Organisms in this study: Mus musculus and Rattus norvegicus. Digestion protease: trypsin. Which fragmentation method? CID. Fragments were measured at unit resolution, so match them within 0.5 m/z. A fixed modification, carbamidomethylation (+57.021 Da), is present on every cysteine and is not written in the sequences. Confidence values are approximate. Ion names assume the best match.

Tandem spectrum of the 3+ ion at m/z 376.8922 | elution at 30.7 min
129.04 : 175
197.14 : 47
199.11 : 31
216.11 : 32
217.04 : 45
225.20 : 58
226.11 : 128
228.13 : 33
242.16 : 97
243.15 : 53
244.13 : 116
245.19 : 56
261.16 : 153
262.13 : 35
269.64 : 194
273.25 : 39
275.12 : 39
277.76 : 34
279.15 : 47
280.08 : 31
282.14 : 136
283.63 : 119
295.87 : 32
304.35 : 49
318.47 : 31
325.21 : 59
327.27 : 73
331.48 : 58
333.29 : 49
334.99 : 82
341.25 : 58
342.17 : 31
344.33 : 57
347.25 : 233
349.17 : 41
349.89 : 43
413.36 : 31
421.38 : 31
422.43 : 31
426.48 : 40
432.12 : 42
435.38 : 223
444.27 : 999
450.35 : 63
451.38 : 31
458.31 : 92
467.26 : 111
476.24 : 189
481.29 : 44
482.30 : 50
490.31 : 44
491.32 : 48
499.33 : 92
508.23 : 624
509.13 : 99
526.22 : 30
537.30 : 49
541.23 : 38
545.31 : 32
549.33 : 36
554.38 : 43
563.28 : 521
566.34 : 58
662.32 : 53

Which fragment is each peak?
{"y_3 +SKL": 347.25, "y_4 +E": 476.24, "y_5 +S": 563.28, "y_5++": 282.14, "y_6 +V": 662.32, "y_8++ +PQ": 444.27, "y_9++ +K": 508.23, "b_2 +LK": 242.16, "b_4 +PQ": 467.26, "b_5 +V": 566.34, "b_5++": 283.63, "y_4-H2O": 458.31, "b_8++ or y_8-H2O++": 435.38, "b_9++ or y_9-H2O++": 499.33}

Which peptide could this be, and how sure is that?
LKPQVSESKL 99%

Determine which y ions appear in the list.
y3, y4, y5, y6, y8 and y9.

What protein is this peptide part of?
Acyl-coenzyme A thioesterase 8 (Acot8, P58137, Mus musculus), residues 311 to 320.

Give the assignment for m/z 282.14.
The annotation at m/z 282.14 is y_5++, which stands for the last 5 residues (SESKL), charge 2+.

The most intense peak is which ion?
The signal at m/z 444.27 corresponds to y_8++, namely the last 8 residues (PQVSESKL), charge 2+.